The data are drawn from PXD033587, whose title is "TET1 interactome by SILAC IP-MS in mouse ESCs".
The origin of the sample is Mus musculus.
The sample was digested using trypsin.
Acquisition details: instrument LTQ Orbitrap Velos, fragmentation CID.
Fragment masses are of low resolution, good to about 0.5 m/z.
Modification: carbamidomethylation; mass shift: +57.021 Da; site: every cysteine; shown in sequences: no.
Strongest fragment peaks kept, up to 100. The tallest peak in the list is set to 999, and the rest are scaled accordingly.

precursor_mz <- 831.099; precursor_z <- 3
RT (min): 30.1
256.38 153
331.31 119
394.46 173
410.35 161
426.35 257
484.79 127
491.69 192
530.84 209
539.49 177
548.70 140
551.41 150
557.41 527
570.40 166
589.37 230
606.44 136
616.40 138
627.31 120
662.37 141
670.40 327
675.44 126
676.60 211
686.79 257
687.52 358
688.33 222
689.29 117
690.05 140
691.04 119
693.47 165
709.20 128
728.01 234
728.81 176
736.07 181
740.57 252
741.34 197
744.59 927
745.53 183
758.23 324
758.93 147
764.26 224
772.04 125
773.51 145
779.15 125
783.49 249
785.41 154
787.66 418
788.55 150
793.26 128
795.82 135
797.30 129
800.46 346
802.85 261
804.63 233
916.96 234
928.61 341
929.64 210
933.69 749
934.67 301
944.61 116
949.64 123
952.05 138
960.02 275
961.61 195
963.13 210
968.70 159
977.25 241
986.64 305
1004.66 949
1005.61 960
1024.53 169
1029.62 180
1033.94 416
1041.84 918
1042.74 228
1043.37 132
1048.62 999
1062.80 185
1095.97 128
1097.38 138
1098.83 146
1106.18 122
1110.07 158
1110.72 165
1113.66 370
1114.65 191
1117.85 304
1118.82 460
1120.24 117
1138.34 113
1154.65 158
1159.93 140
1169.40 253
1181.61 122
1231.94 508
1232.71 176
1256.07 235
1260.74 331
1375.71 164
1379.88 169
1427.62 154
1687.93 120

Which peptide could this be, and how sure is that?
SNAHYNLQNAFNLAEQHLGLTK(+8.01) (0.99)

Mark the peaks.
256.38: y2, 410.35: b4, 426.35: y4, 539.49: y5, 557.41: b10 2+, 616.40: y11 2+, 670.40: b6-NH3, 676.60: y6, 687.52: b6, 690.05: y12 2+, 744.59: b13 2+, 783.49: b7-NH3, 800.46: b7, 804.63: y7, 928.61: b8, 929.64: b8 13C, 933.69: y8, 934.67: y8 13C, 960.02: y17 2+, 977.25: b17 2+, 1004.66: y9, 1024.53: b9-H2O or b18-H2O 2+, 1033.94: b18 2+, 1041.84: y18 2+, 1113.66: b10, 1114.65: b10 13C, 1117.85: y10, 1118.82: b20 2+, 1169.40: b21 2+, 1231.94: y11, 1260.74: b11, 1687.93: b15

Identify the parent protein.
Spectrin beta chain, non-erythrocytic 1 (Sptbn1, Q62261), residues 228 to 249.

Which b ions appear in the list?
b4, b6, b7, b8, b10, b11, b13, b15, b17, b18, b20 and b21.

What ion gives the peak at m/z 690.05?
The identity of the m/z 690.05 peak is y12 2+: the last 12 residues (FNLAEQHLGLTK), charge 2+.

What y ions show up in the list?
y2, y4, y5, y6, y7, y8, y9, y10, y11, y12, y17 and y18.